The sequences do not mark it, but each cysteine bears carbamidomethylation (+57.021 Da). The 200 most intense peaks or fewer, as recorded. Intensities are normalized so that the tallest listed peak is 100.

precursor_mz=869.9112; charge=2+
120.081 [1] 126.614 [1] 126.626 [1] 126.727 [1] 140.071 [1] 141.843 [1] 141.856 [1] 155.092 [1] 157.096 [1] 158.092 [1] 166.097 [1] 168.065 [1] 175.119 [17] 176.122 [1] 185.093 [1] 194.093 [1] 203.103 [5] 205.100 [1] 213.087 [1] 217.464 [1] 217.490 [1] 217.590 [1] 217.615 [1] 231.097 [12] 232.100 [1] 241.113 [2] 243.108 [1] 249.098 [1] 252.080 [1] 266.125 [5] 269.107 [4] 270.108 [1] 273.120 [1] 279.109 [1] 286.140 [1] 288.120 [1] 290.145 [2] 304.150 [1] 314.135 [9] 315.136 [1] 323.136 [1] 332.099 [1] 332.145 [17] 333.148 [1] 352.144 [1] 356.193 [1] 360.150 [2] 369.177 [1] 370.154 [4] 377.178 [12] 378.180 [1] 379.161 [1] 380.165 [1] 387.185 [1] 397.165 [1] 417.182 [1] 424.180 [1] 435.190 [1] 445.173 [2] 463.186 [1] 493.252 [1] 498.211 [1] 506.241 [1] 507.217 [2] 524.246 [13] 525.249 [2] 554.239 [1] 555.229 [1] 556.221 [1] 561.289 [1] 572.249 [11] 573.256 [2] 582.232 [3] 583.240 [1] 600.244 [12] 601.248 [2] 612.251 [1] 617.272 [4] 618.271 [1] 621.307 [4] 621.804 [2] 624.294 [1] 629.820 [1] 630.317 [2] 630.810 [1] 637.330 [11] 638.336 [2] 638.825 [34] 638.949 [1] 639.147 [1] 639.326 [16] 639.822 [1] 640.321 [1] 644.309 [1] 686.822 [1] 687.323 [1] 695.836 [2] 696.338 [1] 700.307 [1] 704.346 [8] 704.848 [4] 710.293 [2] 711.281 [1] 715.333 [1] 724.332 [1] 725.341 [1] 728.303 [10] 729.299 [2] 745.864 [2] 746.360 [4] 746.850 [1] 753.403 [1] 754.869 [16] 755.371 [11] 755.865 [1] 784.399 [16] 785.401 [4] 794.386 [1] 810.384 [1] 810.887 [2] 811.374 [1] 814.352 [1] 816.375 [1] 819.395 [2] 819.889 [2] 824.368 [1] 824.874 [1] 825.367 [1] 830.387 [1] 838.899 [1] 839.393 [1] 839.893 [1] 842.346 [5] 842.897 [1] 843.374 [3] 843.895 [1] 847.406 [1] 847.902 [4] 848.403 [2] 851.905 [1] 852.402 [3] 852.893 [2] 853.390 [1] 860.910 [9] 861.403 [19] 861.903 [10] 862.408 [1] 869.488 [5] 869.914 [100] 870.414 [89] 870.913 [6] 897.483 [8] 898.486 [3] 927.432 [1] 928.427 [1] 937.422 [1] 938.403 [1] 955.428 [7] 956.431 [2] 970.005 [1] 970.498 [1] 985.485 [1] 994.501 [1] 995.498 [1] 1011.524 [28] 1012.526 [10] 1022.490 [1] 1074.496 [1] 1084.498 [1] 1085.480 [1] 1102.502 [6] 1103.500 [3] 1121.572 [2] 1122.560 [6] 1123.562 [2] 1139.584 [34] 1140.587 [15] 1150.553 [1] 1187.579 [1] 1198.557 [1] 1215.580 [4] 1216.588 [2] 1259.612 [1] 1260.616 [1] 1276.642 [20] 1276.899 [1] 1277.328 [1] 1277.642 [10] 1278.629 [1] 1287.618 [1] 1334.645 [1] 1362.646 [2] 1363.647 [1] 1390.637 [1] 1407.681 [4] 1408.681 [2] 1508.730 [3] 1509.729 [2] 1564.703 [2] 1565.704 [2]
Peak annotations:
* 120.081 = F immonium
* 158.092 = y1-NH3+
* 175.119 = y1+
* 176.122 = y1+ isotope
* 203.103 = a2+
* 213.087 = b2-H2O+
* 231.097 = b2+
* 232.100 = b2+ isotope
* 241.113 = int. MH-CO
* 243.108 = int. QN
* 266.125 = int. HQ
* 269.107 = int. MH
* 270.108 = int. MH isotope
* 273.120 = y2-NH3+
* 290.145 = y2+
* 304.150 = a3+
* 314.135 = b3-H2O+
* 315.136 = b3-H2O+ isotope
* 332.145 = b3+
* 333.148 = b3+ isotope
* 352.144 = int. TMH-H2O
* 356.193 = int. QNL
* 360.150 = y3-NH3+
* 370.154 = int. TMH
* 377.178 = y3+
* 378.180 = y3+ isotope
* 380.165 = int. HQN
* 397.165 = int. MHQ
* 435.190 = a4+
* 445.173 = b4-H2O+
* 463.186 = b4+
* 493.252 = int. HQNL
* 498.211 = int. TMHQ
* 507.217 = y4-NH3+
* 524.246 = y4+
* 525.249 = y4+ isotope
* 561.289 = y9-H2O++
* 572.249 = a5+
* 573.256 = a5+ isotope
* 582.232 = b5-H2O+
* 583.240 = b5-H2O+ isotope
* 600.244 = b5+
* 601.248 = b5+ isotope
* 629.820 = y10-H2O++
* 630.317 = y10-NH3++
* 637.330 = y5+
* 638.336 = y5+ isotope
* 638.825 = y10++
* 639.326 = y10++ isotope
* 639.822 = y10++ 2nd isotope
* 695.836 = y11-NH3++
* 696.338 = y11-NH3++ isotope
* 700.307 = a6+
* 704.346 = y11++
* 704.848 = y11++ isotope
* 710.293 = b6-H2O+
* 711.281 = b6-NH3+
* 725.341 = b12++
* 728.303 = b6+
* 745.864 = y12-H2O++
* 746.360 = y12-NH3++
* 754.869 = y12++
* 755.371 = y12++ isotope
* 784.399 = y6+
* 785.401 = y6+ isotope
* 810.384 = y13-H2O++
* 810.887 = y13-H2O++ isotope
* 814.352 = a7+
* 819.395 = y13++
* 842.346 = b7+
* 860.910 = precursor-H2O++
* 861.403 = precursor-NH3++
* 861.903 = precursor-NH3++ isotope
* 862.408 = precursor-NH3++ 2nd isotope
* 869.914 = precursor++
* 870.414 = precursor++ isotope
* 870.913 = precursor++ 2nd isotope
* 897.483 = y7+
* 898.486 = y7+ isotope
* 927.432 = a8+
* 928.427 = a8+ isotope
* 937.422 = b8-H2O+
* 938.403 = b8-NH3+
* 955.428 = b8+
* 956.431 = b8+ isotope
* 994.501 = y8-NH3+
* 995.498 = y8-NH3+ isotope
* 1011.524 = y8+
* 1012.526 = y8+ isotope
* 1074.496 = a9+
* 1085.480 = b9-NH3+
* 1102.502 = b9+
* 1103.500 = b9+ isotope
* 1121.572 = y9-H2O+
* 1122.560 = y9-NH3+
* 1123.562 = y9-NH3+ isotope
* 1139.584 = y9+
* 1140.587 = y9+ isotope
* 1198.557 = b10-NH3+
* 1215.580 = b10+
* 1216.588 = b10+ isotope
* 1259.612 = y10-NH3+
* 1260.616 = y10-NH3+ isotope
* 1276.642 = y10+
* 1277.642 = y10+ isotope
* 1362.646 = b11+
* 1363.647 = b11+ isotope
* 1407.681 = y11+
* 1408.681 = y11+ isotope
* 1508.730 = y12+
* 1509.729 = y12+ isotope
* 1564.703 = b13+
* 1565.704 = b13+ isotope
Candidate sequences:
1. TETMHQNLFLFSDR (prob. 99%)
Chemical formula: C76H115N21O24S
Calculated monoisotopic mass: 1737.8145 Da
Precursor mass error: -3.8 ppm
Matched intensity: 90%
Bonds covered: 13 of 13
Protein: Catalase (PSYICH_LOCUS2330, A0A9P0CCJ7)
Residues: 187-200
Measured neutral mass: 1737.808 Da

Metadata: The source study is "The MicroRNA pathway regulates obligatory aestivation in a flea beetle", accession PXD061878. The analysed material came from Psylliodes chrysocephalus. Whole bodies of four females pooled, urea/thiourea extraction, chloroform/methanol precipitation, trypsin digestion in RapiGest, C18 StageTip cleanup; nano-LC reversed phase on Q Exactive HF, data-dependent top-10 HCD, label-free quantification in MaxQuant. The enzyme used for digestion was trypsin. Fragmentation was carried out by HCD.